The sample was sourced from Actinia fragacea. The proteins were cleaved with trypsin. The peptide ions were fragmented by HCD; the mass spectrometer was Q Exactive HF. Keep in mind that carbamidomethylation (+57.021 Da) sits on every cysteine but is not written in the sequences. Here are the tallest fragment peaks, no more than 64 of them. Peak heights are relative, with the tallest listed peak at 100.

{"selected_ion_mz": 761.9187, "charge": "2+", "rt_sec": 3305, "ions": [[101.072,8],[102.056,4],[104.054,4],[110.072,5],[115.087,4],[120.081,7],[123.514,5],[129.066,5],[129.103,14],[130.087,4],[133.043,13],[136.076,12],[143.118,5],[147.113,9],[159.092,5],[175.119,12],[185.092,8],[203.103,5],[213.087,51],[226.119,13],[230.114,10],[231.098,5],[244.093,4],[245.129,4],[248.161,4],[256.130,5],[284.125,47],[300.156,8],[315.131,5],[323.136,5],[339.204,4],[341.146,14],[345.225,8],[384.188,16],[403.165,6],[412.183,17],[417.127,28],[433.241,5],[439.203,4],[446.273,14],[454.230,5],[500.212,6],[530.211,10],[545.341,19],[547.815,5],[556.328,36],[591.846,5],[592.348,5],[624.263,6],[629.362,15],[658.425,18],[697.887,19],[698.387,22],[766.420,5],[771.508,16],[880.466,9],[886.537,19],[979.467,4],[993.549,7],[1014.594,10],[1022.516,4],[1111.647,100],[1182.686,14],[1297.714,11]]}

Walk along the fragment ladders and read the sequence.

Precursor m/z 761.9187 at 2+ works out to 1521.823 Da neutral mass.

Reading the y ions from the C-terminus, with water plus a proton (19.018) as the start:
y1 175.119: +156.101 = R
y3 345.225: +170.106 = perhaps A + V, or G + L/I (order unknown)
y4 446.273: +101.048 = T
y5 545.341: +99.068 = V
y6 658.425: +113.084 = L/I
y7 771.508: +113.083 = L/I
y8 886.537: +115.029 = D
y9 1014.594: +128.057 = Q
y10 1111.647: +97.053 = P
y11 1182.686: +71.039 = A
y12 1297.714: +115.028 = D
From the final y ion to the full peptide (MH+): 225.12 = perhaps P + Q (order unknown)

b ions read from the N-terminal end; the starting point is a proton (1.007):
b? 129.066: +128.059 = perhaps Q, or A + G (order unknown)
b? 226.119: +97.053 = P
b? 341.146: +115.027 = D
b? 412.183: +71.037 = A

What the steps support is [gap 128.059]PDAPQDLLVT[gap 170.106]R; they leave the rest open. L stands for leucine or isoleucine, which have the same mass.

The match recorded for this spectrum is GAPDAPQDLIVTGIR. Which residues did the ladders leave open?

The gap of 128.059 is GA, calculated 128.059.
The gap of 170.106 is GI, calculated 170.106.
Its calculated mass is 1521.815 Da, and the precursor gives 1521.823.

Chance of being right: 99%
Fragment assignments: a2 = 101.072; b2 = 129.066; y1 = 175.119; int PD-CO = 185.092; int PD = 213.087; b3 = 226.119; int QD = 244.093; int APD = 284.125; b4-H2O = 323.136; b4 = 341.146; y3 = 345.225; a5 = 384.188; b5 = 412.183; y4 = 446.273; int PQDL = 454.230; y5 = 545.341; y10-NH3^2+ = 547.815; y10^2+ = 556.328; y11^2+ = 591.846; y11^2+ iso1 = 592.348; int PDAPQD = 624.263; y6 = 658.425; y13^2+ = 697.887; y13^2+ iso1 = 698.387; y7 = 771.508; y8 = 886.537; y9 = 1014.594; y10 = 1111.647; y11 = 1182.686; y12 = 1297.714